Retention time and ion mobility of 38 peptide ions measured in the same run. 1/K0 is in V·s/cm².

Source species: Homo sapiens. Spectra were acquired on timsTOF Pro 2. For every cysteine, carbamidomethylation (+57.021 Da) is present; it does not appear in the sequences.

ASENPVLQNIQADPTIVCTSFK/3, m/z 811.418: 83.8 min, 1/K0 1.040
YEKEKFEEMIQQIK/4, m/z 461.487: 61.1 min, 1/K0 0.778
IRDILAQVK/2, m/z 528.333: 48.6 min, 1/K0 0.917
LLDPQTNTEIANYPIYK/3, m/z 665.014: 73.2 min, 1/K0 0.975
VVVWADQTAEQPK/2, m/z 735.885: 53.5 min, 1/K0 1.054
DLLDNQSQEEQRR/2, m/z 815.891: 35.4 min, 1/K0 1.044
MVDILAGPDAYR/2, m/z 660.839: 71.0 min, 1/K0 0.983
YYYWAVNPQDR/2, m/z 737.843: 62.9 min, 1/K0 1.051
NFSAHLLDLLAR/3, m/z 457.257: 83.0 min, 1/K0 0.776
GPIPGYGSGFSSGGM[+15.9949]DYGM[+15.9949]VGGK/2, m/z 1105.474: 64.0 min, 1/K0 1.205
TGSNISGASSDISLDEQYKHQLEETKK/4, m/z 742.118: 53.0 min, 1/K0 0.977
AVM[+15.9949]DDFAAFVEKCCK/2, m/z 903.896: 65.4 min, 1/K0 1.215
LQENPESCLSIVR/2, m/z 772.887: 61.5 min, 1/K0 1.059
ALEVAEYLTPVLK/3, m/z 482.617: 88.0 min, 1/K0 0.835
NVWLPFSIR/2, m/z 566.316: 87.9 min, 1/K0 0.885
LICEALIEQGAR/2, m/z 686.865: 61.7 min, 1/K0 1.000
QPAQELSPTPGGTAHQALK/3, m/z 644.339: 41.3 min, 1/K0 1.005
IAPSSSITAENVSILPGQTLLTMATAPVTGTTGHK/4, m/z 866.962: 97.6 min, 1/K0 1.119
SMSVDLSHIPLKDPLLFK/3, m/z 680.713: 88.1 min, 1/K0 0.969
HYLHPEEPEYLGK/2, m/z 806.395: 43.3 min, 1/K0 1.096
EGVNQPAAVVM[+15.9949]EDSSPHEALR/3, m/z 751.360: 52.9 min, 1/K0 1.008
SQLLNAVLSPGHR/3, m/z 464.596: 59.6 min, 1/K0 0.804
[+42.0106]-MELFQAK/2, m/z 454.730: 80.9 min, 1/K0 0.818
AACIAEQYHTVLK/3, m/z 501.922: 49.4 min, 1/K0 0.831
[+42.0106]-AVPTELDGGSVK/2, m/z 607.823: 63.9 min, 1/K0 0.960
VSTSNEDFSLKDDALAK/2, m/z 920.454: 56.3 min, 1/K0 1.156
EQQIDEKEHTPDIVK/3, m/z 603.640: 37.4 min, 1/K0 0.892
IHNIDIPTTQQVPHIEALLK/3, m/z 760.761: 77.2 min, 1/K0 1.015
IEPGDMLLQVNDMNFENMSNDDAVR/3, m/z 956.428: 95.1 min, 1/K0 1.039
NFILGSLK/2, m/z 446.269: 66.3 min, 1/K0 0.819
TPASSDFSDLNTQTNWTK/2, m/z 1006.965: 64.2 min, 1/K0 1.182
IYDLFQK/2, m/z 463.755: 61.2 min, 1/K0 0.832
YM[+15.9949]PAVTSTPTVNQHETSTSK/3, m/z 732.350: 39.1 min, 1/K0 0.952
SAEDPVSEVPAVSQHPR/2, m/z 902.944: 49.9 min, 1/K0 1.146
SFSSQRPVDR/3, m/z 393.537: 28.8 min, 1/K0 0.735
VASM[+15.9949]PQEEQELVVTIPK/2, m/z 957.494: 67.9 min, 1/K0 1.191
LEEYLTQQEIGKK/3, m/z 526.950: 48.5 min, 1/K0 0.821
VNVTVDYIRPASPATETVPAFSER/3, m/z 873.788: 74.4 min, 1/K0 0.977